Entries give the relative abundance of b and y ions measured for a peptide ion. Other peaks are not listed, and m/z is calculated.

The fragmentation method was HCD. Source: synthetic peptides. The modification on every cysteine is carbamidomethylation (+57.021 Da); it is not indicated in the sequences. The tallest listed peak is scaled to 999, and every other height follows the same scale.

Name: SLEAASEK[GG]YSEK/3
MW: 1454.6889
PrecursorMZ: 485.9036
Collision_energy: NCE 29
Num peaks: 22
147.113 330 y1
201.123 999 b2
276.155 160 y2
330.166 190 b3
363.187 609 y3
384.698 70 y5++
401.203 80 b4
449.219 80 y6++
472.240 50 b5
492.735 490 y7++
526.251 989 y4
528.254 450 y8++
563.772 290 y9++
590.778 380 b10++
628.294 220 y10++
655.299 30 b11++
684.836 30 y11++
768.389 759 y5
897.431 470 y6
984.463 869 y7
1055.500 509 y8
1126.537 100 y9

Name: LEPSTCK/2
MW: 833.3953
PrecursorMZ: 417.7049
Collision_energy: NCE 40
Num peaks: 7
147.113 599 y1
243.134 250 b2
296.642 250 y5++
307.143 999 y2
408.191 539 y3
495.223 919 y4
592.276 599 y5

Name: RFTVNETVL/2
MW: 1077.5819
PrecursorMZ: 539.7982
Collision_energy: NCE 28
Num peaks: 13
132.102 230 y1
231.170 250 y2
304.177 30 b2
309.672 40 b5++
332.218 10 y3
374.193 130 b6++
405.224 70 b3
424.717 150 b7++
504.293 290 b4
618.336 310 b5
747.378 480 b6
848.426 999 b7
947.495 410 b8

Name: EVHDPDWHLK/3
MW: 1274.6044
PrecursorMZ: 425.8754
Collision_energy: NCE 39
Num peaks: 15
147.113 976 y1
199.132 232 y3++
229.118 46 b2
260.197 837 y2
292.171 93 y4++
366.177 418 b3
397.256 999 y3
398.211 163 y6++
481.204 256 b4
524.254 70 y8++
583.335 418 y4
693.284 46 b6
698.362 325 y5
795.415 209 y6
910.442 46 y7

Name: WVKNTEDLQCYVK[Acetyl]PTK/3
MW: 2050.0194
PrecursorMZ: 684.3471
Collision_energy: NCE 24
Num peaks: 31
147.113 110 y1
248.160 40 y2
258.163 220 y4++
286.155 120 b2
307.697 20 y5++
345.213 799 y3
389.229 70 y6++
437.209 140 b7++
469.244 220 y7++
493.751 200 b8++
515.319 480 y4
533.273 150 y8++
557.780 270 b9++
589.816 50 y9++
614.387 440 y5
637.795 140 b10++
647.329 70 y10++
719.327 50 b11++
758.383 100 b6
768.861 40 b12++
777.451 559 y6
853.914 70 b13++
873.410 360 b7
883.443 140 y14++
932.977 50 y15++
937.481 999 y7
986.494 240 b8
1065.540 180 y8
1114.553 130 b9
1274.583 20 b10
1293.651 20 y10

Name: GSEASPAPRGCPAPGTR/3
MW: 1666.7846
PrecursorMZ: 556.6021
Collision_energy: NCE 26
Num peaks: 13
145.061 30 b2
274.103 50 b3
299.669 10 y6++
345.140 40 b4
430.241 40 y4
432.173 60 b5
534.772 40 y10++
570.291 30 y11++
598.331 20 y6
618.817 999 y12++
662.333 480 y13++
697.852 330 y14++
762.373 80 y15++

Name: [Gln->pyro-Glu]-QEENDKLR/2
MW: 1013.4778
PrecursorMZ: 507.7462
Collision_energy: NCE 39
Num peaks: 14
175.119 999 y1
241.082 669 b2
266.166 60 y4++
288.203 879 y2
323.188 210 y5++
370.124 70 b3
387.709 90 y6++
416.298 989 y3
484.167 20 b4
531.325 799 y4
599.194 50 b5
645.368 609 y5
774.410 260 y6
840.373 30 b7

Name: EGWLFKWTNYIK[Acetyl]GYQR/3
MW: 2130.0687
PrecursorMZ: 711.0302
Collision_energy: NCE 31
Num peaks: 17
175.119 110 y1
303.178 40 y2
347.188 100 y5++
373.151 100 b3
403.730 30 y6++
466.241 40 y3
523.262 629 y4
693.368 999 y5
749.894 100 y11++
761.398 50 b6
806.452 290 y6
823.428 110 y12++
969.515 100 y7
1083.558 50 y8
1162.568 50 b9
1184.606 100 y9
1370.685 100 y10

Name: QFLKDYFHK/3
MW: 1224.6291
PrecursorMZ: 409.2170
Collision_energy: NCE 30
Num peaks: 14
147.113 350 y1
216.124 70 y3++
276.134 220 b2
284.172 999 y2
297.655 440 y4++
355.169 130 y5++
389.218 60 b3
431.240 799 y3
517.313 210 b4
540.269 170 b8++
594.303 609 y4
632.340 390 b5
709.330 749 y5
795.404 40 b6

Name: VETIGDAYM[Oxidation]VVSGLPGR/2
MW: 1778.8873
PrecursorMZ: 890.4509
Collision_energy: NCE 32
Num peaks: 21
175.119 100 y1
229.118 410 b2
232.140 40 y2
329.193 999 y3
330.166 360 b3
442.277 70 y4
499.299 250 y5
586.331 559 y6
685.399 320 y7
784.468 230 y8
849.399 30 b8
931.503 190 y9
996.434 30 b9
1094.566 230 y10
1165.603 180 y11
1280.630 120 y12
1281.603 40 b12
1337.652 559 y13
1338.625 120 b13
1450.736 90 y14
1551.784 50 y15

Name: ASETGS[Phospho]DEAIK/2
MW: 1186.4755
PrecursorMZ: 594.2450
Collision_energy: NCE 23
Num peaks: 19
147.113 400 y1
159.076 330 b2
260.197 110 y2
288.119 250 b3
331.234 110 y3
389.167 310 b4
446.188 80 b5
450.689 80 y8++
460.277 70 y4
515.210 699 y9++
558.726 549 y10++
575.304 50 y5
742.302 140 y6
799.323 549 y7
900.371 999 y8
928.293 40 b9
1029.414 200 y9
1041.377 140 b10
1116.446 40 y10

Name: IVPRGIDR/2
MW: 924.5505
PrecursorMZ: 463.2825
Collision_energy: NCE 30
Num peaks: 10
175.119 999 y1
213.160 220 b2
290.146 20 y2
357.206 739 y6++
406.741 120 y7++
460.251 170 y4
466.314 50 b4
636.419 20 b6
713.405 110 y6
751.446 729 b7

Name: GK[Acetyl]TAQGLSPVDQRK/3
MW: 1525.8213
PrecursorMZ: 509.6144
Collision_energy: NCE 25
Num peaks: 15
216.140 10 y3++
228.134 210 b2
329.182 70 b3
371.714 80 y6++
415.230 50 y7++
431.272 30 y3
500.283 80 y9++
546.299 20 y4
564.312 120 y10++
585.299 20 b6
599.831 280 y11++
650.354 999 y12++
742.421 90 y6
829.453 60 y7
999.558 20 y9